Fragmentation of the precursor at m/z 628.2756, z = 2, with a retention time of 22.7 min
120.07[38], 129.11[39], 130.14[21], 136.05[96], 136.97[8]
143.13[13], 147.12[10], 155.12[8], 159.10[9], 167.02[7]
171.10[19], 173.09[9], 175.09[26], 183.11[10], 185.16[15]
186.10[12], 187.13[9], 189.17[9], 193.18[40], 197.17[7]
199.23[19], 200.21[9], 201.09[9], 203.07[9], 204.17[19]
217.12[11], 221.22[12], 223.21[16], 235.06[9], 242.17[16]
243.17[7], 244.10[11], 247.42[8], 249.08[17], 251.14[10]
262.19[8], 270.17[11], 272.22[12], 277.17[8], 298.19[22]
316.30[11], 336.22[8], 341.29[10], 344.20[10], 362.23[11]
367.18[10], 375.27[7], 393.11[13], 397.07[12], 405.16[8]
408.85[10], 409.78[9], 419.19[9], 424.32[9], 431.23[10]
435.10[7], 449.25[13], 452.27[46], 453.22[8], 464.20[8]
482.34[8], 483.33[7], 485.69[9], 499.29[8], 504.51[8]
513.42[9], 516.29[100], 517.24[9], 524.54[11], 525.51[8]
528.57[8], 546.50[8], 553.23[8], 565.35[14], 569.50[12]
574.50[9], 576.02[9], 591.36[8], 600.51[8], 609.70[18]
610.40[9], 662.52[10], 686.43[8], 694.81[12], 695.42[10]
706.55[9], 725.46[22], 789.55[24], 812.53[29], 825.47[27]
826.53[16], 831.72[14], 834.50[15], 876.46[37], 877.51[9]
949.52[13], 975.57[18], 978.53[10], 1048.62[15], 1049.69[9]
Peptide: ESYSC(cam)LPM(ox)PR
Posterior probability: 0.99
Elemental formula: C52H82N14O18S2 | Precursor error: -0.5 ppm | Bond coverage: 7 of 9 | Protein: Metalloprotease TldD homolog (tldD, P57478) | Protein positions: 355-364 | Neutral mass: 1254.537 Da | Residues whose order the peaks leave open: E1-S2, C5-L6
Fragment ions: 516.29 y4, 136.05 imm. Y, 876.46 y7, 175.09 y1, 789.55 y6, 199.23 b2-H2O, 449.25 b4-H2O, 272.22 y2, 362.23 b3-H2O, 217.12 b2, 419.19 y3, 189.17 a2, 877.51 y7 iso1, 517.24 y4 iso1, 499.29 y4-NH3

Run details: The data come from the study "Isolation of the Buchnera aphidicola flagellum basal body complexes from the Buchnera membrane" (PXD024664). Species: Buchnera aphidicola str. APS (Acyrthosiphon pisum). Sample details: strain: APS (symbiont of Acyrthosiphon pisum); material: Buchnera cells isolated from pea aphids; host: Acyrthosiphon pisum line LSR1, 4th instar. Digest: trypsin. Instrument for these spectra: Orbitrap Fusion. Fragment m/z values are accurate only to about 0.5.